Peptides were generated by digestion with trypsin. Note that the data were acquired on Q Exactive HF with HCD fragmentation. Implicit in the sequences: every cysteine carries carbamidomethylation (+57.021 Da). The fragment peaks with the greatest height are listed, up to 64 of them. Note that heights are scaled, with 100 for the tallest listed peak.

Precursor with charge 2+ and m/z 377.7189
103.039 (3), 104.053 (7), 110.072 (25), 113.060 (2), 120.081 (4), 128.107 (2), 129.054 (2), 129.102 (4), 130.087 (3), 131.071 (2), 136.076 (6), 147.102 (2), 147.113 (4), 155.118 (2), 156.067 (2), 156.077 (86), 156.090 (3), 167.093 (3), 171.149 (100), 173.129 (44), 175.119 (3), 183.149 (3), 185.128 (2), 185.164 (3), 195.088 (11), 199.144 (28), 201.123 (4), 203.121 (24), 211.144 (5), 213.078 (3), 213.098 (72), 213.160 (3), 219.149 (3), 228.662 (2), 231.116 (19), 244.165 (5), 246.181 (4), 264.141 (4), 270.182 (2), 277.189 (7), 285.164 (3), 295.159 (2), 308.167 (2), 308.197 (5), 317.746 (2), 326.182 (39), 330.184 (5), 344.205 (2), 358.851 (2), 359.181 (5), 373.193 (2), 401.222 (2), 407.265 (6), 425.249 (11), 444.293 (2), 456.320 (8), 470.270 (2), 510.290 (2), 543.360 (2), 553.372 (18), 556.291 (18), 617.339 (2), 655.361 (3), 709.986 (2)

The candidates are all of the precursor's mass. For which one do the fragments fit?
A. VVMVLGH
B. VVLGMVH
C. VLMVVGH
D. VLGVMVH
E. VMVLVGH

Option A. Looking at matched b and y ions, we get 8 for A, 4 for B, 5 for C, 4 for D and 6 for E.

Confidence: 99%
Labelled peaks: a2 at 171.149 | y1 at 156.077 | y2 at 213.098 | y3 at 326.182 | b2 at 199.144 | immonium H at 110.072 | VM-CO internal at 203.121 | VM internal at 231.116 | y5 at 556.291 | y2-H2O at 195.088 | y4 at 425.249 | immonium M at 104.053 | b3 at 330.184 | y6 at 655.361 | VL-CO internal at 185.164 | VL internal at 213.160 | VLG internal at 270.182 | MVLG internal at 401.222